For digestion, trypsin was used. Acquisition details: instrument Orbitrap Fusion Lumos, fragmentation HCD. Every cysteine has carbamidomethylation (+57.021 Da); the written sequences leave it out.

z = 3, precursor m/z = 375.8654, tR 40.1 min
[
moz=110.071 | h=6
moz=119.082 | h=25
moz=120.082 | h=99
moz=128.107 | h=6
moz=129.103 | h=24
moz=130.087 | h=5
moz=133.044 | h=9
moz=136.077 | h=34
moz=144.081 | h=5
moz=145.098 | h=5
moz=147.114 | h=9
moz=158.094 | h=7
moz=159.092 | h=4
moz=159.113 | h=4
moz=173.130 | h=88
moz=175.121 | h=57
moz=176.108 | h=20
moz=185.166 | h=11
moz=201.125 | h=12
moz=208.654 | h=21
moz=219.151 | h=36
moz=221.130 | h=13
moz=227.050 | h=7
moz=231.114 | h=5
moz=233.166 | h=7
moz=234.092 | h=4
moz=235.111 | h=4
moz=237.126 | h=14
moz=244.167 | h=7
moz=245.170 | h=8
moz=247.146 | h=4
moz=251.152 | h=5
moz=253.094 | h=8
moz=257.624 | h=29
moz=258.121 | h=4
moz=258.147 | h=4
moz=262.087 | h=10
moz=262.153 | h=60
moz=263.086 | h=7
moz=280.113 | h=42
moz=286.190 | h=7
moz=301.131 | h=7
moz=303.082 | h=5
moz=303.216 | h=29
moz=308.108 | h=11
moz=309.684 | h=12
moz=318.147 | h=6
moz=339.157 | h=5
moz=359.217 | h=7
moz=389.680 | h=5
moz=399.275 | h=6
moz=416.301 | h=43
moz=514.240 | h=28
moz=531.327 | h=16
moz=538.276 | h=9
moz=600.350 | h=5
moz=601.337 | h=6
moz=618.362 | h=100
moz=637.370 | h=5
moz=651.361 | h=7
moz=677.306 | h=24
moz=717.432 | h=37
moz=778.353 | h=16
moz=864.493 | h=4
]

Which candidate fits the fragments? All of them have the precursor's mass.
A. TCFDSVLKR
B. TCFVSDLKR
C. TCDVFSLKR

Select B (TCFVSDLKR). Looking at matched b and y ions, we get 8 for A, 11 for B and 6 for C.

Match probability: 0.99
Identified fragments:
120.08 imm. F
133.04 imm. C(cam)
158.09 y1-NH3+
175.12 y1+
208.65 y3++
219.15 int(FV-CO)
234.09 a2+
247.15 int(FV)
262.09 b2+
280.11 int(CF-CO)
286.19 y2-NH3+
303.22 y2+
308.11 int(CF)
309.68 y5++
359.22 y6++
399.28 y3-NH3+
416.30 y3+
531.33 y4+
600.35 y5-H2O+
601.34 y5-NH3+
618.36 y5+
717.43 y6+
864.49 y7+